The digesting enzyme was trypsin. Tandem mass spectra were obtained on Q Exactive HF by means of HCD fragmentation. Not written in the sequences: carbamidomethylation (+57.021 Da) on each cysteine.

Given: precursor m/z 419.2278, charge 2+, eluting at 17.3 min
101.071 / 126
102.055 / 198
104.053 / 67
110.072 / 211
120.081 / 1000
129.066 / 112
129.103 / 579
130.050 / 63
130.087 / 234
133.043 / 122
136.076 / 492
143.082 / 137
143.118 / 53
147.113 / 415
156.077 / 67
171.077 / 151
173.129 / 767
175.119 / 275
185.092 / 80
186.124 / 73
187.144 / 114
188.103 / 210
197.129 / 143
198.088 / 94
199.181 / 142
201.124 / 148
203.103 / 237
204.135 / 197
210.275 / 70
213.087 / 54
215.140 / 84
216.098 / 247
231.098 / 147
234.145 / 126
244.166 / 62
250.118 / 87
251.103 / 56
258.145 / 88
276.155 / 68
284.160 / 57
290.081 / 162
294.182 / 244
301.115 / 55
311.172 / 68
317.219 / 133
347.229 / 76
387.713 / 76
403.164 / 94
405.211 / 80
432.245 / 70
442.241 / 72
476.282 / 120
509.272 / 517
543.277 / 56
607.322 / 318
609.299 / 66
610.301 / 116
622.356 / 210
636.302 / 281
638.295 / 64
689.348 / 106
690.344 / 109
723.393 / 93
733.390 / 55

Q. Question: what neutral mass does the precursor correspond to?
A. Using (m/z − 1.00728) × 2, the mass is 836.441 Da.

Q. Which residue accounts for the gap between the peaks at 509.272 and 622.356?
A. The gap equals 113.084 and corresponds to leucine or isoleucine (L/I), which has a residue mass of 113.084.

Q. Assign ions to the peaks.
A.
y1 +K: 147.113
y2 +F: 294.182
y4 +SQ: 509.272
y5 +I: 622.356
b2 +NT: 216.098
y1-H2O: 129.103
y1-NH3: 130.087
y3-NH3: 405.211
b2-H2O: 198.088
b3-H2O: 311.172
a2: 188.103
imm(Q): 101.071
imm(F): 120.081

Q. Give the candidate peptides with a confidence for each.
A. NTISQFK
Estimated probability: 95%

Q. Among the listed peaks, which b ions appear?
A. b2.

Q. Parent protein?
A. Heat shock 70 kDa protein 4-like isoform X1 (LOC116299018, A0A6P8I4K5, Actinia tenebrosa), residues 62 to 68; it is shared, with other genes numbering 1.

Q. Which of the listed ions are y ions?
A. y1, y2, y4 and y5.

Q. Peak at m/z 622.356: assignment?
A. The ion at m/z 622.356 is y5, corresponding to the last 5 residues (ISQFK), charge 1+.